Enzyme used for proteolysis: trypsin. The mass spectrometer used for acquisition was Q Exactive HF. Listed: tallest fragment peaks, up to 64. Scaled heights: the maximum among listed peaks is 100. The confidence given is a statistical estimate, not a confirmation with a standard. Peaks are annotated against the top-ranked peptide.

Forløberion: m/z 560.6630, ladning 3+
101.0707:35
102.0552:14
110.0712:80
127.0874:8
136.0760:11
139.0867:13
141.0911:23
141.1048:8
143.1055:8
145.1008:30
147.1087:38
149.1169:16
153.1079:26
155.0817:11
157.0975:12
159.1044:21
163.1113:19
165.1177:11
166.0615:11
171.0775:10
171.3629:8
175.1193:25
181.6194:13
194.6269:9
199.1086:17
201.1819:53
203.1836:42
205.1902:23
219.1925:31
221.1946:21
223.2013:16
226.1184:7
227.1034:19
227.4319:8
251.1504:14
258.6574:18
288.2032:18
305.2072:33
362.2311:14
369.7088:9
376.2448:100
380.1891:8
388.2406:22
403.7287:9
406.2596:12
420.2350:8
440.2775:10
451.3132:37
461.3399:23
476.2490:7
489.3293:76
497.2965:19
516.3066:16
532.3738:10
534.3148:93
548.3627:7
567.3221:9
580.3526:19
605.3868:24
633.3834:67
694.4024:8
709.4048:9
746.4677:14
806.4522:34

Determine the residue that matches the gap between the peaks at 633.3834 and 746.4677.
The interval measures 113.0843 and matches leucine or isoleucine (L/I), residue mass 113.0841.

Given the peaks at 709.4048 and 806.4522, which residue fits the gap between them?
The observed gap, 97.0474, agrees with the residue mass of proline (P), 97.0528.

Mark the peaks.
101.0707,immonium Q
102.0552,immonium E
403.7287,y4(2+)
406.2596,b1
451.3132,y1
516.3066,b2-18
534.3148,b2
580.3526,y2
605.3868,a3
633.3834,b3
709.4048,y3
746.4677,b4
806.4522,y4

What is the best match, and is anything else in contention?
1. (itraq8)-TQVLQPEEK(itraq8) 0.99